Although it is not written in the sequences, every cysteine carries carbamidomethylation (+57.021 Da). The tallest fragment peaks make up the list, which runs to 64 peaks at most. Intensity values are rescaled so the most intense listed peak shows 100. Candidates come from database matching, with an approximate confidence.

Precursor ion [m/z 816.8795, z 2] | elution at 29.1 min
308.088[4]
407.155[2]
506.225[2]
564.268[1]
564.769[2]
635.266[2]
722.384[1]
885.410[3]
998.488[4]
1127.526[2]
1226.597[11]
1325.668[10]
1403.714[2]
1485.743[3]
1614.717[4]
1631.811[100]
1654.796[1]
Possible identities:
* NKGDGNEGLIEVVCE (prob. 90%)
Modifications: only the fixed ones | Calculated mass: 1631.7461 Da | Cleavages seen: 5 of 14 | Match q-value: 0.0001 | Protein: O-methyltransferase (PDIGIT_LOCUS7269, A0A9W4UE31) | Location: 393-407 | Taxon: Periconia digitata | Cleavage: one end was not made by the enzyme | Residues whose order the peaks leave open: N1-L9, C14-E15
Peak labels:
y2 308.088
y3 407.155
y4 506.225
b11²⁺ 564.268
y5 635.266
b9 885.410
b10 998.488
b11 1127.526
b12 1226.597
b13 1325.668

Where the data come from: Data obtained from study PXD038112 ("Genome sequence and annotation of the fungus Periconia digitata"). The sample was sourced from Periconia digitata. The sample: strain: Y3 (CNCM I-4278); material: mycelium. Enzyme: trypsin. Instrument: timsTOF Pro.